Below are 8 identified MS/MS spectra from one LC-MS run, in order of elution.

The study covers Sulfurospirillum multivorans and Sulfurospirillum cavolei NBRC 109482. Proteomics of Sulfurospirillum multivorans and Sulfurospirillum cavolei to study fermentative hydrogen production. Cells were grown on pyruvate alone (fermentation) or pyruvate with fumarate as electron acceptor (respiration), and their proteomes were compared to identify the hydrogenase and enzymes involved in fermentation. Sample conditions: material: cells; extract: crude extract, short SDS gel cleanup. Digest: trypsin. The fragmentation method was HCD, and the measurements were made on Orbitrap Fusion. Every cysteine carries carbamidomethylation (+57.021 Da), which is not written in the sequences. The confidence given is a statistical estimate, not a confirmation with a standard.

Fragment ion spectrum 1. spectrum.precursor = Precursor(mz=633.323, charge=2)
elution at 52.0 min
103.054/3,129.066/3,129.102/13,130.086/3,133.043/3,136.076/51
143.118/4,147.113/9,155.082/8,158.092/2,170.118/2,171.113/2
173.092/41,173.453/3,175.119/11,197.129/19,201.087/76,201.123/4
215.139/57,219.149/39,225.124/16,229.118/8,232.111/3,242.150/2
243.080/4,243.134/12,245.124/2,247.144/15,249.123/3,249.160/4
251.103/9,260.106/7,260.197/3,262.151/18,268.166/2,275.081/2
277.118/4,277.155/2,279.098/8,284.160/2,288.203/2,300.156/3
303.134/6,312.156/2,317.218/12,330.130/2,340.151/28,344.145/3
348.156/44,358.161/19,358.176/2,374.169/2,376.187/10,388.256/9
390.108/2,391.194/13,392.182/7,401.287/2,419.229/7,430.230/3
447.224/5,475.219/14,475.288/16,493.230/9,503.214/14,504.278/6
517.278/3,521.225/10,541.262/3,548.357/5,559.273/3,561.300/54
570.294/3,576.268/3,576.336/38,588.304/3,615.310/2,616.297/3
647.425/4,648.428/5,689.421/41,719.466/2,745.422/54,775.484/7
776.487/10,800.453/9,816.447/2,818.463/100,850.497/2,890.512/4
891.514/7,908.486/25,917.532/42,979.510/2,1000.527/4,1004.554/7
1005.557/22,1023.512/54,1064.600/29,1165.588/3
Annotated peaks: 175.119 (y1), 262.151 (y2), 391.194 (y3), 504.278 (y4), 561.300 (y5), 745.422 (y7), 908.486 (y8), 1023.512 (y9), 243.134 (b2), 358.161 (b3), 521.225 (b4), 158.092 (y1-NH3), 245.124 (y2-NH3), 374.169 (y3-NH3), 615.310 (y6-NH3), 225.124 (b2-H2O), 340.151 (b3-H2O), 503.214 (b4-H2O), 616.297 (b5-H2O), 215.139 (a2), 493.230 (a4), 242.150 (int. IAG), 300.156 (int. GIE), 392.182 (int. IDY), 136.076 (imm. Y)
Sequence: EIDYIAGIESR
Confidence in the match: secure
Theoretical neutral mass: 1264.6299 Da | Residues the ladder does not order: E1-I2, I5-A6
Apparently also in the isolation window: AEFVEITSAGLK/2 at m/z 632.84, with 147.113 (y1), 201.087 (b2), 260.197 (y2), 317.218 (y3), 348.156 (b3), 388.256 (y4), 447.224 (b4), 475.288 (y5), 576.268 (b5), 576.336 (y6), 689.421 (y7), 818.463 (y8), 917.532 (y9), 1064.600 (y10)

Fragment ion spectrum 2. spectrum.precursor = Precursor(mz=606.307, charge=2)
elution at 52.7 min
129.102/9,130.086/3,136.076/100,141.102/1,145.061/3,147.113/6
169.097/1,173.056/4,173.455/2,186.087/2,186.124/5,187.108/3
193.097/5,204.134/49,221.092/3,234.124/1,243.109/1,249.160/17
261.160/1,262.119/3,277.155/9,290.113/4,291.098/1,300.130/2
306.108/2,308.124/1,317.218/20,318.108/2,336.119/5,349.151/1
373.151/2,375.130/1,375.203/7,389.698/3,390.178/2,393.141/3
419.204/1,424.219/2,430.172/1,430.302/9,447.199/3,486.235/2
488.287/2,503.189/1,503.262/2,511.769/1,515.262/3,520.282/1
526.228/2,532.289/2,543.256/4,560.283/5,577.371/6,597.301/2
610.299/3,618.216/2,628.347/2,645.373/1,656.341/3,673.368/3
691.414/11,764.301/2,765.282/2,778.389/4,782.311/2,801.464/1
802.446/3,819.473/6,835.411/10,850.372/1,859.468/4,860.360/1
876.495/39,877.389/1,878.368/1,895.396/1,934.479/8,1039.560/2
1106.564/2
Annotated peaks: 147.113 (y1), 204.134 (y2), 317.218 (y3), 430.302 (y4), 577.371 (y5), 691.414 (y6), 819.473 (y7), 876.495 (y8), 1039.560 (y9), 520.282 (y9^2), 173.056 (b2), 336.119 (b3), 393.141 (b4), 782.311 (b7), 895.396 (b8), 129.102 (y1-H2O), 130.086 (y1-NH3), 186.124 (y2-H2O), 187.108 (y2-NH3), 802.446 (y7-NH3), 859.468 (y8-NH3), 511.769 (y9-NH3^2), 318.108 (b3-H2O), 375.130 (b4-H2O), 503.189 (b5-H2O), 618.216 (b6-NH3), 764.301 (b7-H2O), 765.282 (b7-NH3), 877.389 (b8-H2O), 878.368 (b8-NH3), 145.061 (a2), 308.124 (a3), 597.301 (prec-H2O^2), 186.087 (int. GQ), 193.097 (int. GY-CO), 221.092 (int. GY), 234.124 (int. NF-CO), 243.109 (int. QN), 261.160 (int. FL), 262.119 (int. NF), 300.130 (int. GQN), 349.151 (int. YGQ), 375.203 (int. NFL), 390.178 (int. QNF), 447.199 (int. GQNF), 488.287 (int. NFLI), 503.262 (int. QNFL), 136.076 (imm. Y)
Sequence: DGYGQNFLIGK
Confidence in the match: secure
Theoretical neutral mass: 1210.5982 Da | Residues the ladder does not order: D1-G2

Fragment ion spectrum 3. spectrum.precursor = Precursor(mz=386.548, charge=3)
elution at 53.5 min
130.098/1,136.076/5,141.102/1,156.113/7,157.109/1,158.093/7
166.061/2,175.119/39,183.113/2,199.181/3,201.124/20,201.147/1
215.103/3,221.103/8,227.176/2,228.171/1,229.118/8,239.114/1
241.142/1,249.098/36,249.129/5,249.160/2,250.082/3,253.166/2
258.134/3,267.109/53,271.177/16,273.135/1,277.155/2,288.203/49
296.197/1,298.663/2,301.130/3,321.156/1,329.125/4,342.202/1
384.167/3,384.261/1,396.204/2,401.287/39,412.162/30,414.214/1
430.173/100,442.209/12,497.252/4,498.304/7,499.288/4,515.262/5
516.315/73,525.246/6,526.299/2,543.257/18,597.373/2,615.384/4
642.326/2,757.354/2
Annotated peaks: 175.119 (y1), 288.203 (y2), 401.287 (y3), 201.147 (y3^2), 516.315 (y4), 615.384 (y5), 267.109 (b2), 430.173 (b3), 543.257 (b4), 642.326 (b5), 757.354 (b6), 157.109 (y1-H2O), 158.093 (y1-NH3), 271.177 (y2-NH3), 384.261 (y3-NH3), 498.304 (y4-H2O), 499.288 (y4-NH3), 597.373 (y5-H2O), 249.098 (b2-H2O), 412.162 (b3-H2O), 525.246 (b4-H2O), 239.114 (a2), 515.262 (a4), 199.181 (int. IL-CO), 201.124 (int. DI-CO), 215.103 (int. VD), 227.176 (int. IL), 229.118 (int. DI), 249.160 (int. YL-CO), 273.135 (int. HY-CO), 277.155 (int. YL), 301.130 (int. HY), 342.202 (int. DIL), 414.214 (int. HYL), 136.076 (imm. Y)
Sequence: EHYLVDILR
Confidence in the match: secure
Theoretical neutral mass: 1156.6241 Da | Residues the ladder does not order: E1-H2

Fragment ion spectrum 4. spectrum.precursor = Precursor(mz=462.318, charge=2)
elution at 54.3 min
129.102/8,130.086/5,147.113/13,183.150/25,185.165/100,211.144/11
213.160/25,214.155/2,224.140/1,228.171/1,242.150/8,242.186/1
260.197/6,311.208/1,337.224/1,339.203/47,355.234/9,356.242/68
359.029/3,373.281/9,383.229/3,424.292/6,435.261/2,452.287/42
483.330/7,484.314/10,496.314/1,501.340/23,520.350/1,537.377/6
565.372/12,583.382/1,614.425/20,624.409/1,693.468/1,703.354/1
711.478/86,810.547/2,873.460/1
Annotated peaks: 147.113 (y1), 260.197 (y2), 373.281 (y3), 501.340 (y4), 614.425 (y5), 711.478 (y6), 356.242 (y6^2), 810.547 (y7), 213.160 (b2), 129.102 (y1-H2O), 130.086 (y1-NH3), 242.186 (y2-H2O), 483.330 (y4-H2O), 484.314 (y4-NH3), 185.165 (a2), 183.150 (int. PI-CO), 211.144 (int. PI), 214.155 (int. IQ-CO), 242.150 (int. IQ), 339.203 (int. PIQ), 355.234 (int. IQL), 452.287 (int. PIQL), 565.372 (int. PIQLL)
Sequence: IVPIQLLK
Confidence in the match: secure
Theoretical neutral mass: 922.6215 Da | Residues the ladder does not order: none

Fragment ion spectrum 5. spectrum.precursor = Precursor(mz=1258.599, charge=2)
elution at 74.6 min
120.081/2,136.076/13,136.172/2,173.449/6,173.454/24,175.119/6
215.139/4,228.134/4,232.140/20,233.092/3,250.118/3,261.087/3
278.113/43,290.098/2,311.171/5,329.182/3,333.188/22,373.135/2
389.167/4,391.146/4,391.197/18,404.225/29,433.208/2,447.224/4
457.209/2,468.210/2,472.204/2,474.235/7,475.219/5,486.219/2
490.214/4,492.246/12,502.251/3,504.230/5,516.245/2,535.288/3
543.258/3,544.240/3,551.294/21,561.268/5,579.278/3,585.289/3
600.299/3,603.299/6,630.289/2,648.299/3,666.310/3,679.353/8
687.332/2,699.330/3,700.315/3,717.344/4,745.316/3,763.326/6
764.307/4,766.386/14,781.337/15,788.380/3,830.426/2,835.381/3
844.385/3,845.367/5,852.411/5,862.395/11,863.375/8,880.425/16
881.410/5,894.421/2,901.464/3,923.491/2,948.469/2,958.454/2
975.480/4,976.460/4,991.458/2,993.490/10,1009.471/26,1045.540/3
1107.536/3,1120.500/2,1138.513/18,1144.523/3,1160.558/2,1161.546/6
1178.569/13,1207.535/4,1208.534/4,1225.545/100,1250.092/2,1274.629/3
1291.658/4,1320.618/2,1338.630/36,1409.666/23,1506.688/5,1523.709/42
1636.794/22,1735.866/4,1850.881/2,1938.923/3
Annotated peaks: 175.119 (y1), 232.140 (y2), 333.188 (y3), 404.225 (y4), 551.294 (y5), 679.353 (y6), 766.386 (y7), 880.425 (y8), 1009.471 (y9), 1138.513 (y10), 1225.545 (y11), 1338.630 (y12), 1409.666 (y13), 1523.709 (y14), 1735.866 (y16), 1850.881 (y17), 278.113 (b2), 391.197 (b3), 492.246 (b4), 579.278 (b5), 666.310 (b6), 781.337 (b7), 993.490 (b9), 1107.536 (b10), 1178.569 (b11), 1291.658 (b12), 991.458 (y9-H2O), 1120.500 (y10-H2O), 1207.535 (y11-H2O), 1320.618 (y12-H2O), 1506.688 (y14-NH3), 261.087 (b2-NH3), 474.235 (b4-H2O), 475.219 (b4-NH3), 561.268 (b5-H2O), 648.299 (b6-H2O), 763.326 (b7-H2O), 764.307 (b7-NH3), 862.395 (b8-H2O), 863.375 (b8-NH3), 975.480 (b9-H2O), 976.460 (b9-NH3), 1160.558 (b11-H2O), 1161.546 (b11-NH3), 1274.629 (b12-NH3), 250.118 (a2), 1250.092 (prec-NH3^2), 215.139 (int. LT), 228.134 (int. NL), 290.098 (int. SSD), 311.171 (int. NLT-H2O), 329.182 (int. NLT), 373.135 (int. EEN), 389.167 (int. SSDV), 391.146 (int. TSSD), 120.081 (imm. F), 136.076 (imm. Y), 1208.534 (y11-H2O isotope)
Sequence: YNLTSSDVINAISEENSQFATGR
Confidence in the match: secure
Theoretical neutral mass: 2515.1827 Da | Residues the ladder does not order: Y1-N2, V8-I9

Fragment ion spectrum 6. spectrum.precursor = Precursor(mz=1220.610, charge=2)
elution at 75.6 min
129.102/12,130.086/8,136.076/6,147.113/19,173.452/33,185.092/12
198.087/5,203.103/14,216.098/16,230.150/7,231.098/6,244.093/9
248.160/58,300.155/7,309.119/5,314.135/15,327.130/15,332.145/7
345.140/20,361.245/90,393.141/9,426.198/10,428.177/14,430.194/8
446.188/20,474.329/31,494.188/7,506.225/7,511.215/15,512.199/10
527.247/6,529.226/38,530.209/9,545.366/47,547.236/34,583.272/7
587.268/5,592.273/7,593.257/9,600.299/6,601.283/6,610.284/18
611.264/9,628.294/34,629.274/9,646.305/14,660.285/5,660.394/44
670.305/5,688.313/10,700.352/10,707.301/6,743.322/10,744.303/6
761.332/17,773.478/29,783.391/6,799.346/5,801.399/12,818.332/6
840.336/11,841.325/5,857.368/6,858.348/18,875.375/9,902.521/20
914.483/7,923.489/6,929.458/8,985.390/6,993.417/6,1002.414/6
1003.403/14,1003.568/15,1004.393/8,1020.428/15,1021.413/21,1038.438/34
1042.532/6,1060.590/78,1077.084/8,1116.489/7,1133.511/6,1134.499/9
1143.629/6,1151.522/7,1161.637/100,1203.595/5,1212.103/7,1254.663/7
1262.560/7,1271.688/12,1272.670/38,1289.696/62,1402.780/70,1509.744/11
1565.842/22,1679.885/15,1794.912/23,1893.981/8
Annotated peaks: 147.113 (y1), 248.160 (y2), 361.245 (y3), 474.329 (y4), 545.366 (y5), 660.394 (y6), 773.478 (y7), 902.521 (y8), 1003.568 (y9), 1060.590 (y10), 1161.637 (y11), 1289.696 (y12), 1402.780 (y13), 1565.842 (y14), 1679.885 (y15), 1794.912 (y16), 1893.981 (y17), 203.103 (b2), 332.145 (b3), 446.188 (b4), 547.236 (b5), 646.305 (b6), 761.332 (b7), 875.375 (b8), 1038.438 (b9), 1151.522 (b10), 129.102 (y1-H2O), 130.086 (y1-NH3), 230.150 (y2-H2O), 1143.629 (y11-H2O), 1271.688 (y12-H2O), 1272.670 (y12-NH3), 185.092 (b2-H2O), 314.135 (b3-H2O), 428.177 (b4-H2O), 529.226 (b5-H2O), 530.209 (b5-NH3), 628.294 (b6-H2O), 629.274 (b6-NH3), 743.322 (b7-H2O), 744.303 (b7-NH3), 857.368 (b8-H2O), 858.348 (b8-NH3), 1020.428 (b9-H2O), 1021.413 (b9-NH3), 1133.511 (b10-H2O), 1134.499 (b10-NH3), 1262.560 (b11-NH3), 1212.103 (prec-NH3^2), 198.087 (int. NT-H2O), 216.098 (int. NT), 231.098 (int. TE), 244.093 (int. EN), 300.155 (int. IDA), 327.130 (int. TEN-H2O), 345.140 (int. TEN), 393.141 (int. DNY), 430.194 (int. NTVD), 506.225 (int. DNYL), 136.076 (imm. Y)
Sequence: TTENTVDNYLQTGTEIDAIITK
Confidence in the match: secure
Theoretical neutral mass: 2439.2017 Da | Residues the ladder does not order: none

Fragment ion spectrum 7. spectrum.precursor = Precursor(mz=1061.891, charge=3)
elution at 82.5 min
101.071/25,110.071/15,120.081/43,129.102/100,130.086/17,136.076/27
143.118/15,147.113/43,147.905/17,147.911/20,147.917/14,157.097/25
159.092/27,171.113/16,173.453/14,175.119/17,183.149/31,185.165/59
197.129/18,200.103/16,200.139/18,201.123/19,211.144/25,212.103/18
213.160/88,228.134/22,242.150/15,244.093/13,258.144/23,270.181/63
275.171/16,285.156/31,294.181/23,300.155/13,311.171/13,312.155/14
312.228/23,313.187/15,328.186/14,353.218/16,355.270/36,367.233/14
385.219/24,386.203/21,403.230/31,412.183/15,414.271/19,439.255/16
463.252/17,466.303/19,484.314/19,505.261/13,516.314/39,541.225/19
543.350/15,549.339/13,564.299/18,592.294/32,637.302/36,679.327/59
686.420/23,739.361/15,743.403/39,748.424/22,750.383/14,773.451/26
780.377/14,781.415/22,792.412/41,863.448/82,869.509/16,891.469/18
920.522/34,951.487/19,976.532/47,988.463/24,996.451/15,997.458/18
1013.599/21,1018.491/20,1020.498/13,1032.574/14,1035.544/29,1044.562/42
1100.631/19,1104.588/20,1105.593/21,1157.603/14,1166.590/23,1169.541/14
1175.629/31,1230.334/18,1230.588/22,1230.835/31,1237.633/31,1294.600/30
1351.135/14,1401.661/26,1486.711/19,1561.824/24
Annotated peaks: 147.113 (y1), 463.252 (y4), 564.299 (y5), 748.424 (y7), 976.532 (y9), 1237.633 (y11), 1561.824 (y14), 781.415 (y14^2), 228.134 (b2), 129.102 (y1-H2O), 130.086 (y1-NH3), 1105.593 (y10-H2O), 200.139 (a2), 101.071 (imm. Q), 120.081 (imm. F)
Sequence: INLQNVTTPLLDNGEPVQNFDIALTTNTK
Confidence in the match: probable
Theoretical neutral mass: 3182.6459 Da | Residues the ladder does not order: I1-N2, L3-E15, P16-Q18, N19-F20, D21-I22, A23-L24, T26-T28

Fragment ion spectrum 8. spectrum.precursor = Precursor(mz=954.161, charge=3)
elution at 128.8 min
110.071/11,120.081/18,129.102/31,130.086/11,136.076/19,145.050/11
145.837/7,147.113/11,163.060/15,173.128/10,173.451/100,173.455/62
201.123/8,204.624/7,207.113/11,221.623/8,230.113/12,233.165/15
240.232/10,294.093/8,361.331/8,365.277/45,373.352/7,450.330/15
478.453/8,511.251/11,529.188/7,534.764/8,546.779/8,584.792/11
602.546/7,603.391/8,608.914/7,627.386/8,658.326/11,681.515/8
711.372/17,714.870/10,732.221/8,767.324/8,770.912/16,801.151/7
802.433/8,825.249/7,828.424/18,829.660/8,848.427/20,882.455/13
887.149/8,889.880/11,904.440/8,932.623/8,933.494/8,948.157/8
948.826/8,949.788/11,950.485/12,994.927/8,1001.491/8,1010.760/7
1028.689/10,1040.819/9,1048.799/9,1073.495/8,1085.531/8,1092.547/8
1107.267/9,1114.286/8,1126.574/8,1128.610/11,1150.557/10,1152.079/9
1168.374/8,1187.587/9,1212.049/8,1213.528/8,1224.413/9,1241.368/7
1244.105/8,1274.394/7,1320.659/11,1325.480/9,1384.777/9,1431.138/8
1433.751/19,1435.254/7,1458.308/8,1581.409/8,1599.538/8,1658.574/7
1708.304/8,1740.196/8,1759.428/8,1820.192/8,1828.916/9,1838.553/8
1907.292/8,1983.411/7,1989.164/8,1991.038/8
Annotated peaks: 147.113 (y1), 511.251 (y4), 711.372 (y6), 848.427 (y7), 1092.547 (y9), 546.779 (y9^2), 1320.659 (y11), 1433.751 (y12), 882.455 (y22^3), 1085.531 (b9), 770.912 (b13^2), 828.424 (b14^2), 950.485 (b16^2), 129.102 (y1-H2O), 130.086 (y1-NH3), 534.764 (b9-NH3^2), 584.792 (b10-H2O^2), 948.157 (prec-H2O^3), 110.071 (imm. H), 120.081 (imm. F), 136.076 (imm. Y)
Sequence: SKHQFQTEVTQLLDLMIHSLYSNK
Confidence in the match: probable
Theoretical neutral mass: 2859.4589 Da | Residues the ladder does not order: S1-K2, H3-V9, T10-L12, S19-L20, Y21-N23